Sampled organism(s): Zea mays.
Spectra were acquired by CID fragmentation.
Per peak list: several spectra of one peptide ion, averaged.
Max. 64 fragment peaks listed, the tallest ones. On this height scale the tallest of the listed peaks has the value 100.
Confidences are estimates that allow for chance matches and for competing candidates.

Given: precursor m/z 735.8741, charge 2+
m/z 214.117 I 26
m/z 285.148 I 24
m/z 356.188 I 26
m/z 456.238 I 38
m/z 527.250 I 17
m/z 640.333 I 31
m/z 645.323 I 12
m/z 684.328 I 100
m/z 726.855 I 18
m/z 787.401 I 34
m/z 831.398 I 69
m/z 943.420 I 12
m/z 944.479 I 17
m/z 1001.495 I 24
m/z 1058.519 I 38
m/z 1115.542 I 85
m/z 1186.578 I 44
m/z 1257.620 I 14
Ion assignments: y4 (456.238), y6 (684.328), y7 (831.398), y8 (944.479), y9 (1001.495), y10 (1058.519), y11 (1115.542), y12 (1186.578), y13 (1257.620), b3 (214.117), b4 (285.148), b5 (356.188), b8 (527.250), b9 (640.333), b10 (787.401), precursor-H2O^2 (726.855)
Assignment: AAAAAGGGLFPMPDPK
Probability: 99%
Next best: none close
PTMs: none; Elemental formula: C66H103N17O19S; Monoisotopic mass: 1469.7337 Da; Intensity explained: 96%; Bonds covered: 9 of 15; Stretches of unproven order: P11-M12, P13-K16